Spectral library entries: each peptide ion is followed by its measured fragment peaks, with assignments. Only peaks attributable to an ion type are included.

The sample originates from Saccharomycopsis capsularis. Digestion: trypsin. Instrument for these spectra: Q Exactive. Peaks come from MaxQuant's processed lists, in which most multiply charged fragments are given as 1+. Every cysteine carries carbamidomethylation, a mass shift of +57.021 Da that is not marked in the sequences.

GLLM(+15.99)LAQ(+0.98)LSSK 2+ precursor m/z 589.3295
{101.107, 65} = imm. K; {129.102, 661} = y1-18; {130.086, 315} = y1-17; {143.117, 993} = a2;
{147.112, 488} = y1; {157.133, 212} = int LA-28; {171.112, 581} = b2; {173.127, 64} = int LS-28;
{183.112, 84} = int LS-18; {185.128, 70} = int LA; {199.180, 162} = int LL-28; {201.087, 160} = int AQ(+0.98);
{201.122, 92} = int LS; {227.174, 99} = int LL; {233.130, 121} = int LM(+15.99)-28; {234.144, 258} = y2;
{261.126, 481} = int LM(+15.99); {266.186, 69} = b3-18; {284.195, 425} = b3; {314.169, 149} = int LAQ(+0.98);
{321.176, 485} = y3; {332.162, 74} = int M(+15.99)LA; {374.209, 97} = int LLM(+15.99); {434.258, 375} = y4;
{461.203, 82} = int M(+15.99)LAQ(+0.98); {504.273, 82} = y9^2; {563.300, 309} = y5; {634.338, 661} = y6;
{747.421, 999} = y7; {830.458, 444} = y8-64; {894.457, 365} = y8; {943.536, 350} = y9-64;
{1007.533, 91} = y9
Reliability: confident

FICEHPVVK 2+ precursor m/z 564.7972
{110.072, 140} = imm. H; {120.081, 930} = imm. F; {129.102, 146} = y1-18; {130.086, 103} = y1-17;
{133.043, 103} = imm. C(cam); {147.113, 229} = y1; {169.134, 61} = int PV-28; {197.128, 136} = int PV;
{233.164, 999} = a2; {235.118, 42} = int HP; {246.180, 145} = y2; {261.158, 93} = b2;
{262.085, 20} = int CE-28; {267.108, 29} = int EH; {290.080, 42} = int CE; {296.196, 87} = int PVV;
{345.250, 32} = y3; {409.126, 51} = int CEH-18; {421.189, 21} = b3; {427.138, 143} = int CEH;
{442.301, 433} = y4; {579.358, 97} = y5; {708.403, 43} = y6; {851.401, 31} = y7-17;
{868.432, 684} = y7; {963.513, 16} = y8-18; {981.517, 108} = y8
Reliability: confident